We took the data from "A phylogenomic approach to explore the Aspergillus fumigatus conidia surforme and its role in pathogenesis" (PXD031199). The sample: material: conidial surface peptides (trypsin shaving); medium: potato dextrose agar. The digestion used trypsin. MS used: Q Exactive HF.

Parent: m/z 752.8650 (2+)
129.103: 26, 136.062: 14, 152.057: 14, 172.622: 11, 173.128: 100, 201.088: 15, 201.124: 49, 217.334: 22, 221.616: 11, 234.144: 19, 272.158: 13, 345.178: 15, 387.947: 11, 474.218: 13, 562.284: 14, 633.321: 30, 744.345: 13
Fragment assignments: 234.144 (y2) | 562.284 (y5) | 633.321 (y6) | 201.124 (b2) | 272.158 (b3) | 744.345 (b7) | 129.103 (y1-H2O) | 345.178 (y3-H2O) | 474.218 (y4-NH3) | 173.128 (a2) | 201.088 (internal-AE)
Call: SIAETNQQAAQESK (high, 90%)
Formula: C60H101N19O26
Theoretical neutral mass: 1503.7165 Da
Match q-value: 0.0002